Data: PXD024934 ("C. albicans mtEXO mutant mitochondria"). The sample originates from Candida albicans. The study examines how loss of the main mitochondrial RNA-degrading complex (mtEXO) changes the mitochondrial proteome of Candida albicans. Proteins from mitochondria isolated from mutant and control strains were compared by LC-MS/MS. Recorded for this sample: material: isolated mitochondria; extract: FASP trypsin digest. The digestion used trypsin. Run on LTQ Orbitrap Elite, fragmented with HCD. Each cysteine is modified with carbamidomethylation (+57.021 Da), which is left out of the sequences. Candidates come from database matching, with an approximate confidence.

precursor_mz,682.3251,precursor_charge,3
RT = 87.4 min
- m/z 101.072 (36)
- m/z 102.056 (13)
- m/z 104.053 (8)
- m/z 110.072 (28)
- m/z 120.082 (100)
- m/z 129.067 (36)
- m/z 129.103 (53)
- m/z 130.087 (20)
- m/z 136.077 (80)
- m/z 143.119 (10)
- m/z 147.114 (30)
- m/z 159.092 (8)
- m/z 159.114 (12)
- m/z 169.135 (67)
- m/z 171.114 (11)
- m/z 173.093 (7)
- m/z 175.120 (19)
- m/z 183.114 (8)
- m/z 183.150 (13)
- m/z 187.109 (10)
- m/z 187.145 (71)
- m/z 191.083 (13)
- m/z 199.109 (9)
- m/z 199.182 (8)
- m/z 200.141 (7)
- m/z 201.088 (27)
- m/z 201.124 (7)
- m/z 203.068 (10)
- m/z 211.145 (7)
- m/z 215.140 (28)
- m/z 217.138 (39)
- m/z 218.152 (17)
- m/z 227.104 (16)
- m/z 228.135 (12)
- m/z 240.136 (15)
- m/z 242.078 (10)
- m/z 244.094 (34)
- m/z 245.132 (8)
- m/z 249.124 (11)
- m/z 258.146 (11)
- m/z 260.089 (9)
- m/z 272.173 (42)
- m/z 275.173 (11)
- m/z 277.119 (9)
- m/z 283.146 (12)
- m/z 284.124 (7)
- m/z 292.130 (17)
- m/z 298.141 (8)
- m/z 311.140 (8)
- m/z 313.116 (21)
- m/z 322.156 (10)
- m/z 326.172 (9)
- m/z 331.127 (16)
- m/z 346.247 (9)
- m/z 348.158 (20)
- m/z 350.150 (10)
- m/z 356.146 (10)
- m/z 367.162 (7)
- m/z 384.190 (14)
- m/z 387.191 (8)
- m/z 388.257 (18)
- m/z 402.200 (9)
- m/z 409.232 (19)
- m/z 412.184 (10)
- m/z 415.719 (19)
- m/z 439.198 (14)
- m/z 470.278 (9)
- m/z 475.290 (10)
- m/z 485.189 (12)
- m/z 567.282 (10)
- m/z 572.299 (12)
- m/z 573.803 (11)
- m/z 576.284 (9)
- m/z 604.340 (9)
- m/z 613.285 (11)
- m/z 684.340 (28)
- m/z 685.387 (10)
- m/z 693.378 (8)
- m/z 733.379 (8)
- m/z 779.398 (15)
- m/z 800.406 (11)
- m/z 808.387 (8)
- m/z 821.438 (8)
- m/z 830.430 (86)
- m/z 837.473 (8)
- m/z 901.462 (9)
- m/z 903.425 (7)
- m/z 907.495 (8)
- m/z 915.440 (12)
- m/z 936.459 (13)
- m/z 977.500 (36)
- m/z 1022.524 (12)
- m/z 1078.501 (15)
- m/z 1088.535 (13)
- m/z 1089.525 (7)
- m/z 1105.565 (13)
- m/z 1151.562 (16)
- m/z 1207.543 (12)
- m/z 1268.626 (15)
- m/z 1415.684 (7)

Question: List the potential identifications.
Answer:
* AGDSVAEFYQFPEEEKAK, probability 99%

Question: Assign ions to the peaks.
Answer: imm(F) 120.082, y7 830.430, imm(Y) 136.077, y1-18 129.103, b2 129.067, y8 977.500, a2 101.072, b3 244.094, y1 147.114, b4-18 313.116, internal AEF 348.158, y1-17 130.087, y7^2 415.719, y2 218.152, b4 331.127, internal SVA-18 240.136, y10 1268.626, internal FYQ 439.198, imm(E) 102.056, y9 1105.565, y9-17 1088.535, internal PEEE 485.189, internal SVA 258.146, internal PEEEK 613.285, internal PEE 356.146, b5-18 412.184, y4 475.290, internal GDS-18 242.078, y3 346.247, internal GDS 260.089, y13^2 808.387, y6 733.379, internal EEK 387.191, y2-17 201.124, y2-18 200.141, y11 1415.684

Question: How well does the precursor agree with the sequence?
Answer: The theoretical m/z is 682.3215, which gives an error of +5.3 ppm.

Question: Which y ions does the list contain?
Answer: y1, y2, y3, y4, y6, y7, y8, y9, y10, y11 and y13.

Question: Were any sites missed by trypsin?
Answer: 1 found, after K16.

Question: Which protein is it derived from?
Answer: Gcf1p (GCF1, Q59QB8), residues 124 to 141.